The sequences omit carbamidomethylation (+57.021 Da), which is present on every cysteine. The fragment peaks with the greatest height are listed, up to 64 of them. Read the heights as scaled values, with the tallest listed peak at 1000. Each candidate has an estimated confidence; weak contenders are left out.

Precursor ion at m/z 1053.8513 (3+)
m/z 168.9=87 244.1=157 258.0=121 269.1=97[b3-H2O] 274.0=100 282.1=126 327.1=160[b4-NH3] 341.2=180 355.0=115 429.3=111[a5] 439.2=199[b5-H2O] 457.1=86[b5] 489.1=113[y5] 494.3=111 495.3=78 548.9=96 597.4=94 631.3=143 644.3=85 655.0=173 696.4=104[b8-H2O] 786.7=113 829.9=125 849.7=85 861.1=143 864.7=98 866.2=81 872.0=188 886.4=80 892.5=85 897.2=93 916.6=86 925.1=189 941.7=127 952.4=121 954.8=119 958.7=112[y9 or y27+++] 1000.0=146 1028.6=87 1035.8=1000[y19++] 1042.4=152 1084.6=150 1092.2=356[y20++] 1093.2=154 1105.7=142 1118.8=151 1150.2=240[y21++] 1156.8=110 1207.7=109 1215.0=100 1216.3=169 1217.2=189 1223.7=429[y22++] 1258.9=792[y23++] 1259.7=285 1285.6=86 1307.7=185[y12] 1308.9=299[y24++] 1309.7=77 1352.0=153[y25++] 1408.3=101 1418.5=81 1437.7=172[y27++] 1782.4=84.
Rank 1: GQTGLSVAFDLPTQ[+0.9840]TGYDPDHELARGEVGK - 50%; or GQTGLSVAFDLPTQTGYDPDHELARGEVGK selected as M+1 - 20%; or something unlisted - 30%
A deamidated peptide is hard to tell from a heavier isotope of the unmodified one.
Observed mass: 3158.532 Da

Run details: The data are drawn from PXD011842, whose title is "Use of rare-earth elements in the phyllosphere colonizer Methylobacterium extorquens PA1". Origin (species): Methylorubrum extorquens PA1. Conditions of this sample: strain: PA1; material: bacterial cells. The enzyme used for digestion was trypsin. Mass spectrometer: Orbitrap Fusion. Fragmentation method: HCD. Expect fragment mass errors of up to 0.5 m/z.